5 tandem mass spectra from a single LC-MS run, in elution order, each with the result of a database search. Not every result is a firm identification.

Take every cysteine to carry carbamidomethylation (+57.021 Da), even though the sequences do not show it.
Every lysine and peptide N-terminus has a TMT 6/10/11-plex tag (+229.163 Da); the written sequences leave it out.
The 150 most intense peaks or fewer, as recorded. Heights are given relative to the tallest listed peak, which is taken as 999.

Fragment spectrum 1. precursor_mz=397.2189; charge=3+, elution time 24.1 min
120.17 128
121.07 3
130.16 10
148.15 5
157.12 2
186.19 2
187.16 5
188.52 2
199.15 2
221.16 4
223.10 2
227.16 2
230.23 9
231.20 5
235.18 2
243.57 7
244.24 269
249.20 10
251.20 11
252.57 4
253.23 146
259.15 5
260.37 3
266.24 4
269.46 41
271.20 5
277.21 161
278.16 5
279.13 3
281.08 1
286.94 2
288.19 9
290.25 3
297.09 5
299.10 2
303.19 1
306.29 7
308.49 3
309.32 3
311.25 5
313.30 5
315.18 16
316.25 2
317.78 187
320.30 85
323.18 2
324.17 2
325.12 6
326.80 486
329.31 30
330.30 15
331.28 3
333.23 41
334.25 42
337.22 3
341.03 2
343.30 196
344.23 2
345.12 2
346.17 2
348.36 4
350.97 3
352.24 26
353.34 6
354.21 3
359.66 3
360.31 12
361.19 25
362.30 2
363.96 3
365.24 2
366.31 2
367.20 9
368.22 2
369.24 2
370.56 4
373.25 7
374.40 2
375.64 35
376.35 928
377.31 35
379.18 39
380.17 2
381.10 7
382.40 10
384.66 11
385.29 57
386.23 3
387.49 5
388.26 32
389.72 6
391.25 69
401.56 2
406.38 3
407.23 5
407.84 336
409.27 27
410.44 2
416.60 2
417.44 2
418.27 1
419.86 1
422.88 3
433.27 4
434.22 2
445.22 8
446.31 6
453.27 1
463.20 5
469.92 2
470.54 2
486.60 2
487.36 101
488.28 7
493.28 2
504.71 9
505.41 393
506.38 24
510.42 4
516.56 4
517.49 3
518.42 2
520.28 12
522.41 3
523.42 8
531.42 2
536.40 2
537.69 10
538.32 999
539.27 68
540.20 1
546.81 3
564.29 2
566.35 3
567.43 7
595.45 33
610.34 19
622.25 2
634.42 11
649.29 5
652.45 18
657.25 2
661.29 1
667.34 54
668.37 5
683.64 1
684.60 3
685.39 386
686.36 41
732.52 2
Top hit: unassigned

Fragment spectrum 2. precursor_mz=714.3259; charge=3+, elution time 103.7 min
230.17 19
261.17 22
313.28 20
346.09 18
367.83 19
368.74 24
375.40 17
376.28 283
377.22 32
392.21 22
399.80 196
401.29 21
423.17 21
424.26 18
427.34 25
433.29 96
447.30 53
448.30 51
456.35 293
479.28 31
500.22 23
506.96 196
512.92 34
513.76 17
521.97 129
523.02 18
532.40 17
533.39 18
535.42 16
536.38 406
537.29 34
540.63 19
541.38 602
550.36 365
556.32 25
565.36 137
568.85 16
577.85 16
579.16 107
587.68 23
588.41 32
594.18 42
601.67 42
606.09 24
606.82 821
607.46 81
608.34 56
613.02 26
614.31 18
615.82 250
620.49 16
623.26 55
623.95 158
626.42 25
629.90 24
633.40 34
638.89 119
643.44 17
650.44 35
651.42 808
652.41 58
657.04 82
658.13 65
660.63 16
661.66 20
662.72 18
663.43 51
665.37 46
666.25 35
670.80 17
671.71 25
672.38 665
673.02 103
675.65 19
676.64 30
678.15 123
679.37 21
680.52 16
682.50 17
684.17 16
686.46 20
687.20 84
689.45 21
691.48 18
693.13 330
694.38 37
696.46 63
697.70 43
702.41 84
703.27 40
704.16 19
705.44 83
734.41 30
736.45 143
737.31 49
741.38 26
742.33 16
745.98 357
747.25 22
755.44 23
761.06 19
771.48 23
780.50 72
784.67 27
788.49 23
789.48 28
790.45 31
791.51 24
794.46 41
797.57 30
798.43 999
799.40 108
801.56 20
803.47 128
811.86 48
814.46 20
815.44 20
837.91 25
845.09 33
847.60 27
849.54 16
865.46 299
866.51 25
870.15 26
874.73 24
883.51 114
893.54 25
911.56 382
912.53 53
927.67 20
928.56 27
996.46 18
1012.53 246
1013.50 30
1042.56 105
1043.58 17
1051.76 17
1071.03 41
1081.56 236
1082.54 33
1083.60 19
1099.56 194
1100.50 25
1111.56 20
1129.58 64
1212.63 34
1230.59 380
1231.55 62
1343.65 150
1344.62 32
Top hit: M(ox)ACGAEFSMIM(ox)DCK
P(correct): 99%
Alternative assignments: nothing close
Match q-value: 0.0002 | Protein match: Protein RCC2 (RCC2, Q9P258) | Protein positions: 259-272 | Residues whose order the peaks leave open: M1-G4
What each peak is:
376.28	y1
536.38	y2
651.42	y3
798.43	y4
399.80	y4 2+
911.56	y5
456.35	y5 2+
1042.56	y6
521.97	y6 2+
1129.58	y7
565.36	y7 2+
638.89	y8 2+
665.37	b4
736.45	b5
865.46	b6
433.29	b6 2+
1012.53	b7
506.96	b7 2+
1099.56	b8
550.36	b8 2+
1230.59	b9
615.82	b9 2+
1343.65	b10
672.38	b10 2+
745.98	b11 2+
803.47	b12 2+
633.40	y3-H2O
893.54	y5-H2O
1081.56	b8-H2O
541.38	b8-H2O 2+
1212.63	b9-H2O
606.82	b9-H2O 2+
537.29	y2 13C
652.41	y3 13C
737.31	b5 13C
799.40	y4 13C
866.51	b6 13C
912.53	y5 13C
1013.50	b7 13C
1043.58	y6 13C
1082.54	b8-H2O 13C
1100.50	b8 13C
1231.55	b9 13C
1344.62	b10 13C

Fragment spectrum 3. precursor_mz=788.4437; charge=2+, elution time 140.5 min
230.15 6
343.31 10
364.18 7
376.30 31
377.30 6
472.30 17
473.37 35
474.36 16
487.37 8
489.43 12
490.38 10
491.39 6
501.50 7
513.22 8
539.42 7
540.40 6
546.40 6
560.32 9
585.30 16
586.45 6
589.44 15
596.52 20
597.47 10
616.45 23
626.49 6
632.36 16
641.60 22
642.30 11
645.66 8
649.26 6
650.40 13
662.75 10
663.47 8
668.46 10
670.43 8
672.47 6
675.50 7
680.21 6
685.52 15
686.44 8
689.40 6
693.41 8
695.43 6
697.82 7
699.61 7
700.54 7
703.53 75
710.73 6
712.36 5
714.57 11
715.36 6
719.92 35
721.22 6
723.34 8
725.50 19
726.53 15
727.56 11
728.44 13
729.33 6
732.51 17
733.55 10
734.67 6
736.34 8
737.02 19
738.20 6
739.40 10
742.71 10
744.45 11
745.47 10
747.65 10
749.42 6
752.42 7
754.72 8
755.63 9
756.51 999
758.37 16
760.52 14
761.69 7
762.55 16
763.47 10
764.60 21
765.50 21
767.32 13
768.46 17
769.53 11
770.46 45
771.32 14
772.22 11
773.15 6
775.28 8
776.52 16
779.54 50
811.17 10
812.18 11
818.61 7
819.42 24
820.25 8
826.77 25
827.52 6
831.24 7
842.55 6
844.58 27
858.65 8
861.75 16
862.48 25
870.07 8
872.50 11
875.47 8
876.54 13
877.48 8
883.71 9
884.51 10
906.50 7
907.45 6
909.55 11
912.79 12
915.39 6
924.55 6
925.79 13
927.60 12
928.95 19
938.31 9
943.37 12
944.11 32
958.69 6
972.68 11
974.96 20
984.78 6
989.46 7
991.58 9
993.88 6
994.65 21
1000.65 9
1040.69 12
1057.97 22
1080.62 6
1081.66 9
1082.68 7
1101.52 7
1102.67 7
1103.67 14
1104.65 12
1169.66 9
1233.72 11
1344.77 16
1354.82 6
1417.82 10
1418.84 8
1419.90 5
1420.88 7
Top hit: LELM(ox)PCVVLTR
P(correct): 35%
Alternative assignments: ENEVLEAWK 5%; none of these 60%
What each peak is (first sequence):
844.58	y7
779.54	parent-H2O 2+

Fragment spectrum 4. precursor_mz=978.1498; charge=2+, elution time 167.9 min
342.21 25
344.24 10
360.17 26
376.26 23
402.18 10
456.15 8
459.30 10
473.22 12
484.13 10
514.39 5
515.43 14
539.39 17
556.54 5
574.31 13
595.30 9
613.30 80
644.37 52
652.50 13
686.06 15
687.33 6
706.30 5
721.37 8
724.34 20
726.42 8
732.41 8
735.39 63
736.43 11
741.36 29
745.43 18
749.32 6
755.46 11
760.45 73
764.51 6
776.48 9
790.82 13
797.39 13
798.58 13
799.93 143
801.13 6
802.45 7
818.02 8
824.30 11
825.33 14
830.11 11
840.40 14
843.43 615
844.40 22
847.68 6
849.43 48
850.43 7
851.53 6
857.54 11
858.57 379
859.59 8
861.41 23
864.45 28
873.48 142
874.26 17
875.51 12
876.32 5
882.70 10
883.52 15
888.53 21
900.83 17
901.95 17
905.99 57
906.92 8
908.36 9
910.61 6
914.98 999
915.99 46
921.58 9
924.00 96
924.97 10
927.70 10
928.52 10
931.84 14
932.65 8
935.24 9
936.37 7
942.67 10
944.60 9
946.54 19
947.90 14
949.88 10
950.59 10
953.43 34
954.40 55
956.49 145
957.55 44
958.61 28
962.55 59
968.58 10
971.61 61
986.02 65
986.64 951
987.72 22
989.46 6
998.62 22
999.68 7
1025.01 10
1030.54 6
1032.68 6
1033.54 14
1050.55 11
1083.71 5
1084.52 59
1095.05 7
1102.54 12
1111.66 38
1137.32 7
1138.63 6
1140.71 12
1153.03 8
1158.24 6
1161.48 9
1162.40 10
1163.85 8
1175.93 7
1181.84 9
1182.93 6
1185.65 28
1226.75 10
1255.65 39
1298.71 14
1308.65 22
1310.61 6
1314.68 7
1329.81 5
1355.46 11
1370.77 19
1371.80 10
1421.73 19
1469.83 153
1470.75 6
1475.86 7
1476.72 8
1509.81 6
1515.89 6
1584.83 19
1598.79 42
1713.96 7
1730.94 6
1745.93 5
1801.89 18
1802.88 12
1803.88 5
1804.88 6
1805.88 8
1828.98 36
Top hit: no reliable match

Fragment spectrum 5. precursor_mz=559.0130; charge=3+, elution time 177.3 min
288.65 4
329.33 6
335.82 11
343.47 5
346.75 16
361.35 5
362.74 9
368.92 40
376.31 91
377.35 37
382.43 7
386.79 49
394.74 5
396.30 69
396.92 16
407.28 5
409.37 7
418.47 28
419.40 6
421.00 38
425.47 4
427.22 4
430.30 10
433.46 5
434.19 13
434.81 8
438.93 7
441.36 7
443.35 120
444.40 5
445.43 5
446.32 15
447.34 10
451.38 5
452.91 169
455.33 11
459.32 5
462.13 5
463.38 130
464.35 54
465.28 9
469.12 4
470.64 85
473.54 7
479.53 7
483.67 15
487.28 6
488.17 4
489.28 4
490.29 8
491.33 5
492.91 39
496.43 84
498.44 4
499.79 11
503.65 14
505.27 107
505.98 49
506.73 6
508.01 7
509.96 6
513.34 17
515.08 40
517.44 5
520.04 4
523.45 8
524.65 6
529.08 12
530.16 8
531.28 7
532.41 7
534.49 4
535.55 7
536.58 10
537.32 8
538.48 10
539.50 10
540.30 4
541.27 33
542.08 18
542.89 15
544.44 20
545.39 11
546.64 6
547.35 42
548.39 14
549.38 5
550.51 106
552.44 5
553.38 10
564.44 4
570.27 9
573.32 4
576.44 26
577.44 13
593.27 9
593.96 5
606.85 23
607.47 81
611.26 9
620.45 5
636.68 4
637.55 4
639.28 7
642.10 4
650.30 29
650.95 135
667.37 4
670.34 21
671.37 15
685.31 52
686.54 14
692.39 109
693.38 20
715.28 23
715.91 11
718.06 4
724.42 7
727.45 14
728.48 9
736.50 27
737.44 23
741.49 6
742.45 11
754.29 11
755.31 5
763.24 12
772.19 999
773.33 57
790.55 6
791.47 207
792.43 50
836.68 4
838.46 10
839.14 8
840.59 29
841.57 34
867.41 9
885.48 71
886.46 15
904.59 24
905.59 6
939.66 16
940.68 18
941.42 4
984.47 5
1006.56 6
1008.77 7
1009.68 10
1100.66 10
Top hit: VLVEGIVCISK
P(correct): 90%
Alternative assignments: nothing close
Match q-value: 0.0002 | Protein match: E3 ubiquitin-protein ligase RNF213 (RNF213, Q63HN8) | Protein positions: 431-441 | Residues whose order the peaks leave open: V1-E4, G5-I6
What each peak is:
376.31	y1
463.38	y2
576.44	y3
736.50	y4
368.92	y4 2+
418.47	y5 2+
670.34	b4
840.59	b6
421.00	b6 2+
470.64	b7 2+
550.51	b8 2+
606.85	b9 2+
650.30	b10 2+
464.35	y2 13C
577.44	y3 13C

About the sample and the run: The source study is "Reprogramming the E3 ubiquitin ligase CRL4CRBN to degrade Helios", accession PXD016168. The sample was taken from Homo sapiens. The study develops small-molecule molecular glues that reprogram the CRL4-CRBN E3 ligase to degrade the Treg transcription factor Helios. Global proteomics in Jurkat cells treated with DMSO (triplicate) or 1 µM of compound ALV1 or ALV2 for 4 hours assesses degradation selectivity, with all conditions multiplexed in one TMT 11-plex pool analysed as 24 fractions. The sample: run type: fraction series; strain: Jurkat; material: cells; health: T-cell acute lymphoblastic leukemia cell line; time: 4 hours; tmt channels: vehicle (DMSO) x3, ALV1 1 µM, ALV2 1 µM; fraction: 15. Protease: trypsin. Mass spectrometer: Orbitrap Fusion Lumos. Fragmentation method: CID. Fragments were measured at unit resolution, so match them within 0.5 m/z.